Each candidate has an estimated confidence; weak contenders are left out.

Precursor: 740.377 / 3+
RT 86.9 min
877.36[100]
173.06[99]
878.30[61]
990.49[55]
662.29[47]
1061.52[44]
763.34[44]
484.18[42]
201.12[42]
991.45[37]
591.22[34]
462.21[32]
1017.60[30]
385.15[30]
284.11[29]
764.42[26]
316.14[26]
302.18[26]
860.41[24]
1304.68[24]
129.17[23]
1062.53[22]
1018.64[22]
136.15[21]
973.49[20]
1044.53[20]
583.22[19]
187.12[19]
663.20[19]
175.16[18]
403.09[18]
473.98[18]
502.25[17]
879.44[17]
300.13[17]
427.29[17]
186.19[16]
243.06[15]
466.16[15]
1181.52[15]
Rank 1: TVDSVVSDLGGQALNTAESVTR
Reliability: 0.99
Modified residues: none; Formula: C91H155N27O37; Monoisotopic mass: 2218.1077 Da; Share of listed intensity explained: 73%; Cleavages seen: 12 of 21; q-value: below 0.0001; Residues the ladder does not order: T1-V2, V6-Q12, S19-T21
What each peak is:
173.06 a2
175.16 y1
201.12 b2
316.14 b3
385.15 b4-18
403.09 b4
462.21 y4
484.18 b5-18
502.25 b5
583.22 b6-18
591.22 y5
662.29 y6
663.20 y6 M+1
763.34 y7
764.42 y7 M+1
860.41 y8-17
877.36 y8
878.30 y8 M+1
973.49 b10 or y9-17
990.49 y9
991.45 y9 M+1
1044.53 y10-17
1061.52 y10
1062.53 y10 M+1

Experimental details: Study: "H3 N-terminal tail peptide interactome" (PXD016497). Sample species: Xenopus laevis. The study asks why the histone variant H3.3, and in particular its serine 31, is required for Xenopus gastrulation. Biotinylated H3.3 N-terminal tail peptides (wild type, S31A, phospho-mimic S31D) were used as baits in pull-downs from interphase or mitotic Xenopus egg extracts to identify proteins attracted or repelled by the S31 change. Experimental condition: material: egg extract; extract: biotinylated H3.3 N-terminal tail peptide pull-down, streptavidin beads. Enzyme used for proteolysis: trypsin. Acquisition: HCD on Orbitrap Fusion. Fragment masses are of low resolution, good to about 0.5 m/z.